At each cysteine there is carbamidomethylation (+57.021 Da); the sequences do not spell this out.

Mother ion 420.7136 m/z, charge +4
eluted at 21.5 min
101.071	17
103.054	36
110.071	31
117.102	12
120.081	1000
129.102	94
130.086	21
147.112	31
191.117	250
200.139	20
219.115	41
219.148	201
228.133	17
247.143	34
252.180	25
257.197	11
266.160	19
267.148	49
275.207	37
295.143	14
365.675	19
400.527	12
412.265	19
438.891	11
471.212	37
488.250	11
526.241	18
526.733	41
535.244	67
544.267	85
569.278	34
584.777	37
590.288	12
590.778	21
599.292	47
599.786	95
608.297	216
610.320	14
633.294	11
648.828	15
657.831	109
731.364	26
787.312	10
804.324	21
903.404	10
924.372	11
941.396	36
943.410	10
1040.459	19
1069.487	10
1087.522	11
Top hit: AFFVQTCREEHKK
Match confidence: 99%
Modifications: only the fixed ones | Elemental formula: C74H114N22O21S | Matched intensity: 82% | Observed mass: 1678.825 Da | Order not shown by the fragments: A1-F2, T6-E10
Annotated peaks:
101.071	17 immonium Q
103.054	36 ?
110.071	31 immonium H
117.102	12 ?
120.081	1000 immonium F
129.102	94 y1-H2O
130.086	21 y1-NH3
147.112	31 y1
191.117	250 a2
200.139	20 VQ-CO internal
219.115	41 b2
219.148	201 FV-CO internal
228.133	17 VQ internal
247.143	34 FV internal
252.180	25 ?
257.197	11 y2-H2O
266.160	19 HK internal
267.148	49 FF-CO internal
275.207	37 y2
295.143	14 FF internal
365.675	19 ?
400.527	12 ?
412.265	19 y3
438.891	11 y10+++
471.212	37 ?
488.250	11 ?
526.241	18 ?
526.733	41 ?
535.244	67 ?
544.267	85 y8++
569.278	34 ?
584.777	37 ?
590.288	12 ?
590.778	21 ?
599.292	47 y9-H2O++
599.786	95 y9-NH3++
608.297	216 y9++
610.320	14 ?
633.294	11 ?
648.828	15 y10-H2O++
657.831	109 y10++
731.364	26 y11++
787.312	10 ?
804.324	21 ?
903.404	10 ?
924.372	11 ?
941.396	36 ?
943.410	10 ?
1040.459	19 ?
1069.487	10 ?
1087.522	11 y8

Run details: The sample material stems from Homo sapiens. Conditions of this sample: extract: whole proteome; method: triplex SILAC (light/medium/heavy), basic reversed-phase fractionation, Q Exactive; silac mix: light lenalidomide 1 uM, medium lenalidomide 10 uM, heavy DMSO; fraction: 08. Fragmented by HCD.